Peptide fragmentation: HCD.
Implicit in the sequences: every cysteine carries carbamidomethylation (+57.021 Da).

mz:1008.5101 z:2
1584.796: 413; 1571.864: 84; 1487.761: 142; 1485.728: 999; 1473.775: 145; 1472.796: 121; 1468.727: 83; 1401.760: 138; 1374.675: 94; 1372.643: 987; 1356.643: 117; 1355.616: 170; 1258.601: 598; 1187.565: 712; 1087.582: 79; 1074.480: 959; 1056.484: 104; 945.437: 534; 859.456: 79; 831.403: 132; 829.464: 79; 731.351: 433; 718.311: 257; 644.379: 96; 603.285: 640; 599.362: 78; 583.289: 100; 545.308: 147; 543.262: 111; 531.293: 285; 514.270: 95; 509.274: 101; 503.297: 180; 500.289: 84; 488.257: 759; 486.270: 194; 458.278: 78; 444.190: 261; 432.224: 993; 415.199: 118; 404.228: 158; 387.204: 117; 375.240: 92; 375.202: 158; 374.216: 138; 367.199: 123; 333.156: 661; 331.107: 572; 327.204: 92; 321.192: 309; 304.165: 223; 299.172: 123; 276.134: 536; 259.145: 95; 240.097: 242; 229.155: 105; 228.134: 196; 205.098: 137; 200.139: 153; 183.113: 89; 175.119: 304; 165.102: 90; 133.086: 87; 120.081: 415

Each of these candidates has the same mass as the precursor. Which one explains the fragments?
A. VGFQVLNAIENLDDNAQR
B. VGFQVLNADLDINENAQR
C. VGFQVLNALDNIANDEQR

Choice A (VGFQVLNAIENLDDNAQR). A count of matched b and y ions gives 18 for A, 14 for B and 12 for C.

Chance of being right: 0.99
Peaks accounted for:
y13: 1485.728
b4: 432.224
y12: 1372.643
y9: 1074.480
y4: 488.257
y10: 1187.565
GFQ internal: 333.156
y5: 603.285
y11: 1258.601
FQ internal: 276.134
y8: 945.437
immonium F: 120.081
y14: 1584.796
y1: 175.119
b5: 531.293
y6: 718.311
b3: 304.165
QV internal: 228.134
a5: 503.297
y12-NH3: 1355.616
FQV internal: 375.202
a4: 404.228
QV-CO internal: 200.139
y3: 374.216
GF internal: 205.098
y7: 831.403
LNA internal: 299.172
b4-NH3: 415.199
b6: 644.379
b5-NH3: 514.270
VLN internal: 327.204
b8: 829.464